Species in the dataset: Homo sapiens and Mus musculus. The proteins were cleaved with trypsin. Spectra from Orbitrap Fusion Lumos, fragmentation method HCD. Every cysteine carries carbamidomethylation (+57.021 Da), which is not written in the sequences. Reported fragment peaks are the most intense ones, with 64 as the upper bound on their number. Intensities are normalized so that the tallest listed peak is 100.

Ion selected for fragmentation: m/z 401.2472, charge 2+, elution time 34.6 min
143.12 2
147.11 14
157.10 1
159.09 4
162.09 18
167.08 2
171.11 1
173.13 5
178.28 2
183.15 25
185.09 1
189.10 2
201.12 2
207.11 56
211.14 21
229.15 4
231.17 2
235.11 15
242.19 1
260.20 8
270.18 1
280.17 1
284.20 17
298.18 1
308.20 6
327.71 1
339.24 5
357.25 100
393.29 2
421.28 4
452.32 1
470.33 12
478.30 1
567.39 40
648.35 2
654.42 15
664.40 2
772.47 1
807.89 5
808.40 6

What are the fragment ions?
y1 +K at 147.11, y2 +L at 260.20, y3 +P at 357.25, y4 +L at 470.33, y5 +P at 567.39, y5(2+) at 284.20, y6 +S at 654.42, y6(2+) at 327.71, b2 +FS at 235.11, y2-H2O at 242.19, y3-H2O at 339.24, y4-H2O at 452.32, a2 at 207.11, internal SP-CO at 157.10, internal SP-H2O at 167.08, internal PL-CO at 183.15, internal SP at 185.09, internal PL at 211.14, internal SPL-H2O at 280.17, internal SPL at 298.18, internal PLP at 308.20, internal PLPL at 421.28

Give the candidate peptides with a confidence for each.
FSPLPLK (confidence 0.99)

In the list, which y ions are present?
y1, y2, y3, y4, y5 and y6.

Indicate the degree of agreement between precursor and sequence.
Against the calculated m/z of 401.2471, the error is +0.3 ppm.